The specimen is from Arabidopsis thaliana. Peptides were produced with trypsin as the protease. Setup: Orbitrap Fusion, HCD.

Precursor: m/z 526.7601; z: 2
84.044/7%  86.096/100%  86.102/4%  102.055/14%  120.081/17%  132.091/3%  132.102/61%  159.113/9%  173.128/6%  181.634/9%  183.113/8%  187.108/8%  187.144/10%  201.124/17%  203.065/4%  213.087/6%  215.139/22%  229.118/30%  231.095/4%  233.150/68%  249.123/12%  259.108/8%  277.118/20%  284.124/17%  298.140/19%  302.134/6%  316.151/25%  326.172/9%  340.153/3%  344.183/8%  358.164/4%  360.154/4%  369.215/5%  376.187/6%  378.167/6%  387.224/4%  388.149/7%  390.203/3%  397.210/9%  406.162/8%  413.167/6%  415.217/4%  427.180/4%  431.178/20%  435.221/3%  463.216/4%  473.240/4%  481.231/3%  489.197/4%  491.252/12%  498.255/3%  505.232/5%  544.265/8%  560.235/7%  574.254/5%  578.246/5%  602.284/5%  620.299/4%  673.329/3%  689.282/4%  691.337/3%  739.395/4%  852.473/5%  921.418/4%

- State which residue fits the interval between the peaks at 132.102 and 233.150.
  The spacing comes out at 101.048. That corresponds to threonine (T), residue mass 101.048.

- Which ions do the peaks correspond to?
  86.096 [immonium L/I], 233.150 [y(2)], 132.102 [y(1)], 229.118 [b(2)], 316.151 [b(3)], 215.139 [y(2)-H2O], 277.118 [int EF], 431.178 [int DSVE], 298.140 [b(3)-H2O], 120.081 [immonium F], 201.124 [a(2)], 284.124 [int DSV-H2O], 102.055 [immonium E], 491.252 [y(4)-H2O], 249.123 [int EF-CO], 397.210 [b(4)-H2O], 159.113 [int SV-CO], 544.265 [b(5)], 187.108 [int SV], 344.183 [y(3)-H2O], 406.162 [int EFE], 259.108 [int EF-H2O], 84.044 [immonium E-H2O], 388.149 [int EFE-H2O], 378.167 [int FET], 302.134 [int DSV], 376.187 [int VEF], 213.087 [int ET-H2O], 505.232 [int VEFE], 387.224 [a(4)], 620.299 [y(5)-H2O], 463.216 [int SVEF], 231.095 [int ET], 203.065 [int DS], 360.154 [int FET-H2O], 415.217 [b(4)], 921.418 [b(8)], 673.329 [b(6)-H2O], 691.337 [b(6)]

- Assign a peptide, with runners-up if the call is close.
  IDSVEFETL, 0.99

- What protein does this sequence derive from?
  Synaptotagmin-1 (SYT1, Q9SKR2), residues 110 to 118; it is shared, with other genes numbering 3.

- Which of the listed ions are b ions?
  b2, b3, b4, b5, b6 and b8.